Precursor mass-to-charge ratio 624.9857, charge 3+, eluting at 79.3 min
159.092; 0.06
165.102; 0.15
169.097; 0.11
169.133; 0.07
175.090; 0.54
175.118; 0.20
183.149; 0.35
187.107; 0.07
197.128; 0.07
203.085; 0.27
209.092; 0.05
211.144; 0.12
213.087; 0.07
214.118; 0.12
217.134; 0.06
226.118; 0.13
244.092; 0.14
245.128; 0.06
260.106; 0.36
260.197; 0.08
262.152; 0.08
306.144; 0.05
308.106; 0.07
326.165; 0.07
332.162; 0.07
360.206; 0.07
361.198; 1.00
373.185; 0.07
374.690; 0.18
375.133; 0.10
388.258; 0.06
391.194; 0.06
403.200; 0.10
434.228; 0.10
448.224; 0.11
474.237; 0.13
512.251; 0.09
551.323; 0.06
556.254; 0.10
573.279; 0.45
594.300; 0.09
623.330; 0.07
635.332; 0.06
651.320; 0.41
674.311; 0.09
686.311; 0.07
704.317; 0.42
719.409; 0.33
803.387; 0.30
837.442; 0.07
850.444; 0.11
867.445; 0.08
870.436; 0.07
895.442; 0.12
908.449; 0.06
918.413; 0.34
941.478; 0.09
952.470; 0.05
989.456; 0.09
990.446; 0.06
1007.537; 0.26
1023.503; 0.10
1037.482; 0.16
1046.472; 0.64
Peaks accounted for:
mz,ion
388.258,y4
551.323,y5 +Y
719.409,y7 +PA
360.206,y7 2+
850.444,y8 +M
594.300,b5
651.320,b6 +G
326.165,b6 2+
374.690,b7 2+ +P
895.442,b8 +F
448.224,b8 2+
1023.503,b9 +Q
512.251,b9 2+
623.330,a6
867.445,a8
Top candidate: KRDPN[Ammonia-loss]GPFQMPAYAAVK [0.70] or none of these [0.30]

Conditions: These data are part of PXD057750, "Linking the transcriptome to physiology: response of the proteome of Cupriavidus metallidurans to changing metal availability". The biological material was derived from Cupriavidus metallidurans CH34. Conditions of this sample: medium: Tris-buffered mineral salt medium with sodium gluconate. Digestion: trypsin. Tandem mass spectra were obtained on Orbitrap Exploris 480 by means of HCD fragmentation.